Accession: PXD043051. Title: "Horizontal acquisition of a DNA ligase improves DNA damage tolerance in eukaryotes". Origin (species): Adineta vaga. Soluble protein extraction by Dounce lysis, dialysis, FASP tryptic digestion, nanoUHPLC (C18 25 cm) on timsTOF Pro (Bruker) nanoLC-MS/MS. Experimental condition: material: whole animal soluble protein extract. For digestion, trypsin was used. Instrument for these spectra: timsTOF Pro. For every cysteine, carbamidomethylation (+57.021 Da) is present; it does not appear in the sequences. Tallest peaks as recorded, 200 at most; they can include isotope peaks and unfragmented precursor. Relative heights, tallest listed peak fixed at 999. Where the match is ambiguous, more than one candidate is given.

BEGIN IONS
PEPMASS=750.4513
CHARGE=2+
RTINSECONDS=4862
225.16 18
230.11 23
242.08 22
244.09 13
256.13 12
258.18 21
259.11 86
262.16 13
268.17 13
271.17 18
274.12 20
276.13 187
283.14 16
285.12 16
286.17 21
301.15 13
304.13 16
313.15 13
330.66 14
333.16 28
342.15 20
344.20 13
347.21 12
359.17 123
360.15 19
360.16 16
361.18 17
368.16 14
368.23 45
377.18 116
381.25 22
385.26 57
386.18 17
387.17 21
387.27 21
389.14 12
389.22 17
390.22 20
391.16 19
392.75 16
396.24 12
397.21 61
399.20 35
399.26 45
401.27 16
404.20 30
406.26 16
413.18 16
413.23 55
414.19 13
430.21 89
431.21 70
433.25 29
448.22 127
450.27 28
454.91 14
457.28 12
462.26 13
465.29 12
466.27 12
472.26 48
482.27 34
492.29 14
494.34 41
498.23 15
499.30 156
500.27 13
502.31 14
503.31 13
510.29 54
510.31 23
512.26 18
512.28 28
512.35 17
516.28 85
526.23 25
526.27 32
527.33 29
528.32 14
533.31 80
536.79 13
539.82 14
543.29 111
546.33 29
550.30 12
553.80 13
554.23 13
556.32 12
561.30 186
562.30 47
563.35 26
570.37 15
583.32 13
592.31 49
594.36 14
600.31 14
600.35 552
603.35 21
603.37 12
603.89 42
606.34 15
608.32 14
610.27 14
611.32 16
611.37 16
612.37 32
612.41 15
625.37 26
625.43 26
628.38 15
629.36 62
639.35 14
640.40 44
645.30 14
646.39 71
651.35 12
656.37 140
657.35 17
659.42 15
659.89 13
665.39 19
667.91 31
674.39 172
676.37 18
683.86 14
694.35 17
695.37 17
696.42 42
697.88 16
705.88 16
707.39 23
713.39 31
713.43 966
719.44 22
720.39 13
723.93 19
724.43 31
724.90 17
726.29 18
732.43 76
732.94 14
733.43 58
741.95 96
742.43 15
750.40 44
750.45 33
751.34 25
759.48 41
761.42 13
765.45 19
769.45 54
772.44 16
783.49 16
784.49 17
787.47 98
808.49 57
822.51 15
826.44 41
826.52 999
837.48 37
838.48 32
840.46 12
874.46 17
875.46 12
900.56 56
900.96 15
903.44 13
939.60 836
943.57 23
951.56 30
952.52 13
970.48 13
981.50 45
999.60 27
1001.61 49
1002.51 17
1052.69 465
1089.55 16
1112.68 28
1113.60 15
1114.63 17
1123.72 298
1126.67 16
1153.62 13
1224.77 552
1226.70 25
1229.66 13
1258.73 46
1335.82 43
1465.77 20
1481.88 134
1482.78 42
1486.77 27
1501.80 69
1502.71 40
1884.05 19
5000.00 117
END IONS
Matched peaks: 385.26 [y3 +PIR], 499.30 [y4 +N], 600.35 [y5 +T], 713.43 [y6 +I], 826.52 [y7 +L], 939.60 [y8 +L], 1052.69 [y9 +L], 1123.72 [y10 +A], 1224.77 [y11 +T], 276.13 [b2 +FQ], 377.18 [b3 +T], 448.22 [b4 +A], 561.30 [b5 +L], 674.39 [b6 +L], 787.47 [b7 +L], 900.56 [b8 +I], 1001.61 [b9 +T], 368.23 [y3-NH3], 482.27 [y4-NH3], 583.32 [y5-NH3], 603.89 [y11-H2O 2+], 667.91 [y12-H2O 2+], 259.11 [b2-NH3], 359.17 [b3-H2O], 360.15 [b3-NH3], 430.21 [b4-H2O], 543.29 [b5-H2O], 656.37 [b6-H2O], 769.45 [b7-H2O], 646.39 [a6], 759.48 [a7], 750.45 [prec 2+], 283.14 [internal QTA-H2O], 301.15 [internal QTA], 313.15 [internal TNP], 399.26 [internal TALL]
First choice: FQTALLLITNPIR - very strong
Elemental formula: C70H118N18O18; Monoisotopic mass: 1498.8871 Da; Mass error: +0.6 ppm; Cleavages seen: 9 of 12; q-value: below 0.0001; Measured neutral mass: 1498.888 Da